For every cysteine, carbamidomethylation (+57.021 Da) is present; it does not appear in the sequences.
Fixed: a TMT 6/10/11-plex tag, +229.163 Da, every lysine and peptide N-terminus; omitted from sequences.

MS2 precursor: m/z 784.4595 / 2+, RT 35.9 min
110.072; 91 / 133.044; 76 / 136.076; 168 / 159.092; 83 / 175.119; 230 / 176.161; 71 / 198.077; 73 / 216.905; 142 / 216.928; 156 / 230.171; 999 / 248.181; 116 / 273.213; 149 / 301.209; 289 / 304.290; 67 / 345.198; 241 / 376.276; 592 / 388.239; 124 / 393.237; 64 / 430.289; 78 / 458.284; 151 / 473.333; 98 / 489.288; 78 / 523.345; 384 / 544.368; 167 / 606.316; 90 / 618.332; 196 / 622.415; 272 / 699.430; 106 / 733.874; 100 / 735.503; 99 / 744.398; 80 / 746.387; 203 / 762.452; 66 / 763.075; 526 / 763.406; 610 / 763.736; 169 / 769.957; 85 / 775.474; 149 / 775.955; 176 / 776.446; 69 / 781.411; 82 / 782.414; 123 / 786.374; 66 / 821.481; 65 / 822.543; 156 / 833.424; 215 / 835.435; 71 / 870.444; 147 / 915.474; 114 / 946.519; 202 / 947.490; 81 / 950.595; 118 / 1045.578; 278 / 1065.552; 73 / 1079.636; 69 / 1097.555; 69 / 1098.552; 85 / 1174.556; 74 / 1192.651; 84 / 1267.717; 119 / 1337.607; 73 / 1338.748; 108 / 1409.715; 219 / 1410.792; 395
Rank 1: ASTEQSIVFK
Confidence: near certain, 99%
Competing matches: -
PTMs: only the fixed ones
Theoretical neutral mass: 1566.9023 Da
Mass error: +1.4 ppm
Explained intensity: 45%
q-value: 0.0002
Order not shown by the fragments: none
Ions assigned: 230.17 is whole tag, 273.21 is a1, 301.21 is b1, 376.28 is y1, 388.24 is b2, 489.29 is b3, 523.35 is y2, 618.33 is b4, 622.42 is y3, 735.50 is y4, 746.39 is b5, 775.96 is precursor-NH3²⁺, 822.54 is y5, 833.42 is b6, 946.52 is b7, 950.60 is y6, 1045.58 is b8, 1079.64 is y7, 1192.65 is b9, 1267.72 is y9

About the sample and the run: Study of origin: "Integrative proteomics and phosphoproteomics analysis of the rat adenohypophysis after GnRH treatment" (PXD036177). Material from Rattus norvegicus was analysed. Sample conditions: material: adenohypophysis; multiplexed conditions: negative control and GnRH (gonadorelin) treated. Digestion: trypsin. For these measurements the instrument was Q Exactive HF and fragmentation was done by HCD.